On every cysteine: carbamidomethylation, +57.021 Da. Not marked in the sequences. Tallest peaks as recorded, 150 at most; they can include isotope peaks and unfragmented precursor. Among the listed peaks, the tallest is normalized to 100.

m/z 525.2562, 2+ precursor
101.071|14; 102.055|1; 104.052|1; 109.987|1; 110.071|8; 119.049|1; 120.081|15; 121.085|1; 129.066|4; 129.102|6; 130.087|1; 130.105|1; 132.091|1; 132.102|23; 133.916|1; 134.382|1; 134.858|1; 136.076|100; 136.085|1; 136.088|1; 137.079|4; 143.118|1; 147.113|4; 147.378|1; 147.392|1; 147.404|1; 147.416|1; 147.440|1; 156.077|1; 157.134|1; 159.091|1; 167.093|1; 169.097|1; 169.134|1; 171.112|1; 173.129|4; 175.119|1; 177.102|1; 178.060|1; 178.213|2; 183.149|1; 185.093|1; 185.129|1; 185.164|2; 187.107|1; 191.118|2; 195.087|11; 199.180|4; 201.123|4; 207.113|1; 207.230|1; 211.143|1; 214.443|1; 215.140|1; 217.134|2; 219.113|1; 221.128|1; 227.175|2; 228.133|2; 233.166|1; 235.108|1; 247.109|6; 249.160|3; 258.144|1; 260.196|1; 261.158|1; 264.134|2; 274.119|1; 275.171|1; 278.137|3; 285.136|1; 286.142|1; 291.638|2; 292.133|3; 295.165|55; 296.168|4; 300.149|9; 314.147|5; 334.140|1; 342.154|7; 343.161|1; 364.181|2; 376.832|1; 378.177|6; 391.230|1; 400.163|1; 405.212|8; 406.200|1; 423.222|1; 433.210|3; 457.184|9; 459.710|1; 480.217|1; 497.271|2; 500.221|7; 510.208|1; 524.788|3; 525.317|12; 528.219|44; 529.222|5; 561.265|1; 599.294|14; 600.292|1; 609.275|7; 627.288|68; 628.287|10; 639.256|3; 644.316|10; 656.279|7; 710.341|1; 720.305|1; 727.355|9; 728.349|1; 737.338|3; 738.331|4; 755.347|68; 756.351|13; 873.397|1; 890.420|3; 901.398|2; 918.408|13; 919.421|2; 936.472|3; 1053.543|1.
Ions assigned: imm Q at 101.071, imm H at 110.071, imm F at 120.081, imm F+i at 121.085, y1 at 132.102, imm Y at 136.076, imm Y+i at 137.079, int AV-CO at 143.118, a2 at 167.093, int AV at 171.112, b2 at 195.087, int VQ at 228.133, int QY-CO at 264.134, int HF at 285.136, int DAV at 286.142, int QY at 292.133, y2 at 295.165, y2+i at 296.168, b6²⁺ at 314.147, int FDA at 334.140, b3 at 342.154, b3+i at 343.161, b7²⁺ at 378.177, int HFD at 400.163, y3-H2O at 405.212, y3-NH3 at 406.200, y3 at 423.222, int FDAV at 433.210, b4 at 457.184, b8²⁺ at 459.710, a5 at 500.221, b5-H2O at 510.208, b5 at 528.219, b5+i at 529.222, a6 at 599.294, a6+i at 600.292, b6-H2O at 609.275, b6 at 627.288, b6+i at 628.287, a7 at 727.355, a7+i at 728.349, b7-H2O at 737.338, b7 at 755.347, b7+i at 756.351, a8 at 890.420, b8 at 918.408, b8+i at 919.421
Best match: GHFDAVQYL (very strong)
Cleavages seen: 7 of 8
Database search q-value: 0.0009
Measured neutral mass: 1048.498 Da
Peptide ends: one end was not made by the enzyme
Order not shown by the fragments: G1-H2

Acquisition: The sample: run type: standard; material: synthetic tryptic peptide pool. Mass spectrometer Orbitrap Fusion ETD, fragmentation HCD. The sample consists of synthetic peptides.